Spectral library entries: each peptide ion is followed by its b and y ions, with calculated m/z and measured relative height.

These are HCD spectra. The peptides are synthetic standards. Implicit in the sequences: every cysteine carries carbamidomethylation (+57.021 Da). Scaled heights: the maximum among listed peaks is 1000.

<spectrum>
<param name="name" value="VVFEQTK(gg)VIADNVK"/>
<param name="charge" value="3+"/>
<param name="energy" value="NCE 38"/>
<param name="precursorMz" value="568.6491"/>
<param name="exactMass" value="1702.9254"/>
<mz_array>147.113 199.144 246.181 346.213 360.224 475.251 500.793 546.288 551.317 659.372 704.361 758.441 1000.579 1101.626 1229.685 1358.727</mz_array>
<intensity_array>270 530 130 60 270 370 40 900 40 1000 30 670 190 240 60 40</intensity_array>
<label>"y1" "b2" "y2" "b3" "y3" "y4" "y8 2+" "y5" "y9 2+" "y6" "b6" "y7" "y8" "y9" "y10" "y11"</label>
</spectrum>

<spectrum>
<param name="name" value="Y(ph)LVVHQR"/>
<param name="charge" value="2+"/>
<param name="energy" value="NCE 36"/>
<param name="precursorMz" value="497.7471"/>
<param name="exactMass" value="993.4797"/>
<mz_array>175.119 270.156 303.178 319.690 357.121 376.232 440.236 456.189 539.305 638.373 751.457</mz_array>
<intensity_array>260 110 220 140 430 60 780 90 1000 740 80</intensity_array>
<label>"y1" "y4 2+" "y2" "y5 2+" "b2" "y6 2+" "y3" "b3" "y4" "y5" "y6"</label>
</spectrum>

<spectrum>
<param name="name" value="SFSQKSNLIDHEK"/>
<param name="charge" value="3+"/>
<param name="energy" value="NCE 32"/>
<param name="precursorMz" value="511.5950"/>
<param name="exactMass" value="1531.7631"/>
<mz_array>147.113 207.111 235.108 276.155 321.166 413.214 528.241 542.293 606.323 641.325 649.839 723.373 754.409 779.368 868.452 892.452 955.484 1083.579</mz_array>
<intensity_array>30 1000 130 40 20 140 190 110 30 260 440 30 40 40 40 20 120 70</intensity_array>
<label>"y1" "y3 2+" "b2" "y2" "y5 2+" "y3" "y4" "y9 2+" "y10 2+" "y5" "y11 2+" "y12 2+" "y6" "b7" "y7" "b8" "y8" "y9"</label>
</spectrum>

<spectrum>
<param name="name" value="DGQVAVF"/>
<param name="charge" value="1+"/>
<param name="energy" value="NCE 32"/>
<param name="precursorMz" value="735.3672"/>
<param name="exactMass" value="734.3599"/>
<mz_array>166.086 173.056 265.155 301.114 400.183 471.220 570.288</mz_array>
<intensity_array>30 110 70 1000 420 530 70</intensity_array>
<label>"y1" "b2" "y2" "b3" "b4" "b5" "b6"</label>
</spectrum>

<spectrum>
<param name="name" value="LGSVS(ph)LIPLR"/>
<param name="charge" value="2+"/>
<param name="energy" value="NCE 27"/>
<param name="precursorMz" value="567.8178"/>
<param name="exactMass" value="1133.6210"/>
<mz_array>171.113 175.119 258.145 288.203 385.256 439.249 482.765 498.340 611.424 750.380 778.422 964.523 1021.544</mz_array>
<intensity_array>120 160 140 40 1000 60 60 240 140 50 290 40 90</intensity_array>
<label>"b2" "y1" "b3" "y2" "y3" "y7 2+" "y8 2+" "y4" "y5" "b7" "y6" "y8" "y9"</label>
</spectrum>

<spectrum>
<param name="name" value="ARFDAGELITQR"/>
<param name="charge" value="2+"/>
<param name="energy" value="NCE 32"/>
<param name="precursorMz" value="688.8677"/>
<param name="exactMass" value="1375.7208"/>
<mz_array>175.119 228.146 303.178 404.225 490.241 561.278 630.393 747.342 816.457 860.426 887.495 973.510 1002.521 1074.558 1149.590 1202.616</mz_array>
<intensity_array>667 167 83 167 667 83 417 500 417 500 1000 417 417 167 667 167</intensity_array>
<label>"y1" "b2" "y2" "y3" "b4" "b5" "y5" "b7" "y7" "b8" "y8" "b9" "y9" "b10" "y10" "b11"</label>
</spectrum>

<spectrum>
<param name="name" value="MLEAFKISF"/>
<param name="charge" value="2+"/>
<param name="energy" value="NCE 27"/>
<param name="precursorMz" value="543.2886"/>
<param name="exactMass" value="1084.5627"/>
<mz_array>166.086 245.132 253.118 366.202 374.174 445.212 477.768 494.297 592.280 641.366 712.403 833.459 841.445 920.491 954.529</mz_array>
<intensity_array>450 660 200 30 200 80 90 150 40 230 430 120 1000 130 230</intensity_array>
<label>"y1" "b2" "y2" "y3" "b3" "b4" "y8 2+" "y4" "b5" "y5" "y6" "b7" "y7" "b8" "y8"</label>
</spectrum>